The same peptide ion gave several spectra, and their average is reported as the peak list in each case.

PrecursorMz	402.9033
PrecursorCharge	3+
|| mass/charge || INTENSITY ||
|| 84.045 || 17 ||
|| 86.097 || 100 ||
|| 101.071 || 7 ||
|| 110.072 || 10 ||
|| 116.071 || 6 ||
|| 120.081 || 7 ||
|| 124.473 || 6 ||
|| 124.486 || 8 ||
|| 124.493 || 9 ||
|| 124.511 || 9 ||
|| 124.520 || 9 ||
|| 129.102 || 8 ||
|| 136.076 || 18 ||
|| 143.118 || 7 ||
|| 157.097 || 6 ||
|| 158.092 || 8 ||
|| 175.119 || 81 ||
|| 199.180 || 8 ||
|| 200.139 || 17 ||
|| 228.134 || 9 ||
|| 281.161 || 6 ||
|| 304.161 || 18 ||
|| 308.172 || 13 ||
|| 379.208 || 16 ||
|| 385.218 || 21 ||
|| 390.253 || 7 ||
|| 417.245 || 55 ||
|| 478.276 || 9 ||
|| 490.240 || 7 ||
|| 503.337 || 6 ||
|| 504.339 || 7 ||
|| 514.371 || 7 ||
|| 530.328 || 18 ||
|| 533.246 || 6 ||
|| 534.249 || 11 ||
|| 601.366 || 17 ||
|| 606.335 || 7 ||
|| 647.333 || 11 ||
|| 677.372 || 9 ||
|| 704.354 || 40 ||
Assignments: E-H2O immonium = 84.045, L/I immonium = 86.097, Q immonium = 101.071, H immonium = 110.072, a2 = 143.118, y1-NH3 = 158.092, y1 = 175.119, internal-VQ-CO = 200.139, internal-VQ = 228.134, y2 = 304.161, b3 = 308.172, b4 = 379.208, y3 = 417.245, b5 = 478.276, y4 = 530.328, y5 = 601.366, b6 = 606.335, b7 = 677.372
Best hit: GIHAVQALLER, near certain
Mods: none | Elemental formula: C53H91N17O15 | Monoisotopic mass: 1205.6881 Da | Matched intensity: 65% | Protein: 23S rRNA (guanosine-2'-O-)-methyltransferase RlmB (rlmB, P63177) | Species: Escherichia coli

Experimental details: Derived from Escherichia coli. Precursors were fragmented using HCD.